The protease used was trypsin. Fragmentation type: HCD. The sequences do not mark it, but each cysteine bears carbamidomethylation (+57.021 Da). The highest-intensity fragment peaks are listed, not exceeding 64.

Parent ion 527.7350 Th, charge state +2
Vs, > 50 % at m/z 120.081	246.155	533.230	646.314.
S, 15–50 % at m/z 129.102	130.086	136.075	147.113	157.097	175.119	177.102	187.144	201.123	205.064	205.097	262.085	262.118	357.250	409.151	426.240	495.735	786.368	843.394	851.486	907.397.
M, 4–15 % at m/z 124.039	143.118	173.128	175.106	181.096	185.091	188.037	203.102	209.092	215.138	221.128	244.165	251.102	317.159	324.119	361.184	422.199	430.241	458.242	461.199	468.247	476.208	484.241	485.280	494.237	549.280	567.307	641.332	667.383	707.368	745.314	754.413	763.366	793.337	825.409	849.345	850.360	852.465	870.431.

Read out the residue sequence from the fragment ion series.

The precursor sits at m/z 527.7350 with charge 2+, so the neutral mass is 1053.455 Da.

The y series goes from the C-terminus, and its starting value is water plus a proton (19.018):
y1 175.119: +156.101 = R
y2 246.155: +71.036 = A
y3 361.184: +115.029 = D
y4 476.208: +115.024 = D
y5 533.230: +57.022 = G
y6 646.314: +113.084 = L/I
y? 907.397: +261.083 = perhaps C(+57.02) + T, or M(+15.99) + N (order unknown)
What remains between the final y ion and the whole peptide (MH+)? 147.07 = F

Start at 1.007 (a proton) and follow the b series from the N-terminus:
b2 205.097: +204.090 = perhaps F + G (order unknown)
b3 262.118: +57.021 = G
b4 409.151: +147.033 = M(+15.99)

Across the two ladders, b 205.097 to the complement of y 907.397: 57.02 = G

Match = FGGM[Oxidation]LGDDAR, mass (calc.) = 1053.455 Da. The steps do not tell L from I, so the letters chosen there are not shown by the ladders.

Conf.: confident, 99%
Labelled peaks:
120.08  imm F
175.12  y1
177.10  a2
205.06  GM[Oxidation] internal
205.10  b2
246.16  y2
262.09  GGM[Oxidation] internal
262.12  b3
361.18  y3
409.15  b4
458.24  b5-CH4SO
476.21  y4
495.74  precursor-CH4SO^2
533.23  y5
646.31  y6
745.31  b8-CH4SO
786.37  y8-CH4SO
843.39  y9-CH4SO
907.40  y9